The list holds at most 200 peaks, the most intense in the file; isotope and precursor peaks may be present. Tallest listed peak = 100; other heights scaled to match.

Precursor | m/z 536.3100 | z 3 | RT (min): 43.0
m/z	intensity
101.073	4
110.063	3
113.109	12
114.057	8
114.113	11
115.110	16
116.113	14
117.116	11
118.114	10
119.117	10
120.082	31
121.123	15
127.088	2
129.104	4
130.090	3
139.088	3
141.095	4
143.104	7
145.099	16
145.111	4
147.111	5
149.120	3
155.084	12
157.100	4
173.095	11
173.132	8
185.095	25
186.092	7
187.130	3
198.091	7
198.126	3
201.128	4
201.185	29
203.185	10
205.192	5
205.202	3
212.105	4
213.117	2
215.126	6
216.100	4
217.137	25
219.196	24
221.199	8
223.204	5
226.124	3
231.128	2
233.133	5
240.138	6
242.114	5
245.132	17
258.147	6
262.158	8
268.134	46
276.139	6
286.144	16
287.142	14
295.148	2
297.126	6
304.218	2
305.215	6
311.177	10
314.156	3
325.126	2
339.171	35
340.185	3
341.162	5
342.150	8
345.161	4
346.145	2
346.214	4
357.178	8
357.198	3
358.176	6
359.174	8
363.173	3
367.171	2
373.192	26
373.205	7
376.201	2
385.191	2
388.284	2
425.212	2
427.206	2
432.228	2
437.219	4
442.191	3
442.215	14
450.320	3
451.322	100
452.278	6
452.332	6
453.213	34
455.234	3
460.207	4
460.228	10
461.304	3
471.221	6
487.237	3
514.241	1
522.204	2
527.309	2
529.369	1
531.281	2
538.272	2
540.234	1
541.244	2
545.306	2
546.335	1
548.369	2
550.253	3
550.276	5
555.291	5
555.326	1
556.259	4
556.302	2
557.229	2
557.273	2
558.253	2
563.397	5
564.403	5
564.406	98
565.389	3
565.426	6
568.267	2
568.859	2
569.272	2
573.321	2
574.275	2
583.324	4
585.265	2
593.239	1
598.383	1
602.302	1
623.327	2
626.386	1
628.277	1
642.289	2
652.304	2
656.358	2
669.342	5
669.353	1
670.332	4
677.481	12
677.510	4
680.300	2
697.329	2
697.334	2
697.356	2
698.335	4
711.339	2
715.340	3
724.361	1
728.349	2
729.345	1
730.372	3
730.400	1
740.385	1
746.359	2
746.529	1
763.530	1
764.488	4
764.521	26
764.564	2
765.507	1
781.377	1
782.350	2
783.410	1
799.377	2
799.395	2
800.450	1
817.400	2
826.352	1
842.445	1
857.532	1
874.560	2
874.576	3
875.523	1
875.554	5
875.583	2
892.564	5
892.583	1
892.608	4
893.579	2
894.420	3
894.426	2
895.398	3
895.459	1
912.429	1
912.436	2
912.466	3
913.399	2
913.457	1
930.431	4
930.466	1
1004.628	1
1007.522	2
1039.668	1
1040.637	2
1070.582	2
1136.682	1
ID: [Acetyl]-AATANPFQSILK[iTRAQ8plex] - 99%
Share of listed intensity explained: 39%; From protein: Aconitate hydratase (Ahy_Scaffold1g107159, A0A444WUR2); Measured neutral mass: 1605.908 Da; Order not fixed by the main ion series: A1-A2
Interpreted peaks:
- 113.109: reporter ion
- 114.113: reporter ion
- 115.110: reporter ion
- 116.113: reporter ion
- 117.116: reporter ion
- 118.114: reporter ion
- 119.117: reporter ion
- 157.100: a2
- 185.095: b2
- 258.147: a3
- 268.134: b3-H2O
- 286.144: b3
- 305.215: cleaved tag
- 339.171: b4-H2O
- 357.178: b4
- 358.176: internal ATAN
- 359.174: internal NPF
- 373.192: internal PFQ
- 451.322: y1
- 453.213: b5-H2O
- 471.221: b5
- 550.253: b6-H2O
- 564.403: y2
- 568.267: b6
- 568.859: y7^2+
- 677.481: y3
- 697.334: b7-H2O
- 715.340: b7
- 764.521: y4
- 874.576: y5-H2O
- 875.554: y5-NH3
- 875.583: y5-H2O M+1
- 892.564: y5
- 912.429: b9-H2O
- 913.399: b9-NH3
- 930.431: b9
- 1039.668: y6
- 1136.682: y7

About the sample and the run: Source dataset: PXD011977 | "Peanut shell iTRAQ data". Source species: Arachis hypogaea. The peptides result from digestion with trypsin. Mass spectrometer: TripleTOF 5600.